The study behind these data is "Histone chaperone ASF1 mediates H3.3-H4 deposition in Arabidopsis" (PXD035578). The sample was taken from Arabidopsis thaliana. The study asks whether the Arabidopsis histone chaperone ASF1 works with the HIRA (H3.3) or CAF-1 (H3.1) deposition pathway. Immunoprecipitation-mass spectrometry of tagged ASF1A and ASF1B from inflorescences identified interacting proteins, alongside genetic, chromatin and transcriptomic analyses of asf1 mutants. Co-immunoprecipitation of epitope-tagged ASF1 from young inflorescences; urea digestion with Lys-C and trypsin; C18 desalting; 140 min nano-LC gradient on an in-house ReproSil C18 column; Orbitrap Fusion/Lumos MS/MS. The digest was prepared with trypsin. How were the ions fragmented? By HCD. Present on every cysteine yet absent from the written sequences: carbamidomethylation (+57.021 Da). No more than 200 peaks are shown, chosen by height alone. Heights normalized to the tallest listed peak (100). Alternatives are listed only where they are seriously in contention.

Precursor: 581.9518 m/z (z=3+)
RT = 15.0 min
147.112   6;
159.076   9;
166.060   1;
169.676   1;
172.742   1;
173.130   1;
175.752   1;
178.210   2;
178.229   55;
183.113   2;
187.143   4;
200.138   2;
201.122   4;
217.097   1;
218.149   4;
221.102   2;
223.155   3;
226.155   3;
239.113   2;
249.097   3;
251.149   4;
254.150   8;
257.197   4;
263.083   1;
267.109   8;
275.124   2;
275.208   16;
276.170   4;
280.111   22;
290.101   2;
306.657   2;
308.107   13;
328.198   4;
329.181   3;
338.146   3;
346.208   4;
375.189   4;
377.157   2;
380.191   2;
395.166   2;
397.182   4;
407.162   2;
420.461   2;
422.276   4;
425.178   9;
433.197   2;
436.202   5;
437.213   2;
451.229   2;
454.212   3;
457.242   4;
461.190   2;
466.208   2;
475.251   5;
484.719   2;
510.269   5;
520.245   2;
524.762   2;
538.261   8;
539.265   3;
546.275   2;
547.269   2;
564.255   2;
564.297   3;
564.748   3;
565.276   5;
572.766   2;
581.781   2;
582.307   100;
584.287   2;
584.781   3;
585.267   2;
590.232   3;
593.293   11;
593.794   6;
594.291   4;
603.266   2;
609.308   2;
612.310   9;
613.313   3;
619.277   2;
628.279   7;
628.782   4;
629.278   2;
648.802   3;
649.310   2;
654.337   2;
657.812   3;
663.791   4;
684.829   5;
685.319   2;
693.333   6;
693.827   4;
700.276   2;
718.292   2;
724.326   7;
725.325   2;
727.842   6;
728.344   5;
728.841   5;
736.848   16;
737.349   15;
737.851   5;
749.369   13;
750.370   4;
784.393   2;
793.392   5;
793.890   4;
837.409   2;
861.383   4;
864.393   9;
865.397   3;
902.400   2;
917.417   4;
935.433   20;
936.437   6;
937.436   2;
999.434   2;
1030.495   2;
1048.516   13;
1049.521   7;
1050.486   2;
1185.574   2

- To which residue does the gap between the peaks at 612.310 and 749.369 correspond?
  Difference 137.059, in line with histidine (H) (residue mass 137.059).

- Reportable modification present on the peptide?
  No modifications to list.

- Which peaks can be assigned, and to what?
  147.11 [y1], 159.08 [b2], 200.14 [y2-H2O], 201.12 [y2-NH3], 218.15 [y2], 254.15 [b3-H2O], 306.66 [y5(2+)], 328.20 [y3-H2O], 329.18 [y3-NH3], 338.15 [int(AEH)], 346.21 [y3], 375.19 [y6(2+)], 377.16 [int(HEQ-H2O)], 380.19 [int(EHL)], 395.17 [int(HEQ)], 425.18 [int(SAEH)], 437.21 [int(HLAD)], 451.23 [int(AEHL)], 457.24 [y4-H2O], 461.19 [int(ADHH)], 475.25 [y4], 524.76 [y9(2+)], 584.29 [y10-H2O(2+)], 584.78 [y10-NH3(2+)], 593.29 [y10(2+)], 593.79 [y10(2+) 13C], 594.29 [y10(2+) 13C2], 612.31 [y5], 613.31 [y5 13C], 648.80 [y11-H2O(2+)], 657.81 [y11(2+)], 693.33 [y12(2+)], 727.84 [y13-H2O(2+)], 728.34 [y13-H2O(2+) 13C], 728.84 [y13-H2O(2+) 13C2], 736.85 [y13(2+)], 737.35 [y13(2+) 13C], 737.85 [y13(2+) 13C2], 749.37 [y6], 750.37 [y6 13C], 793.39 [y14(2+)], 793.89 [y14(2+) 13C], 864.39 [y7], 865.40 [y7 13C], 917.42 [y8-H2O], 935.43 [y8], 936.44 [y8 13C], 937.44 [y8 13C2], 1048.52 [y9], 1049.52 [y9 13C], 1185.57 [y10]

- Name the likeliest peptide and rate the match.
  GTISAEHLADHHEQAK
Est. probability: 99%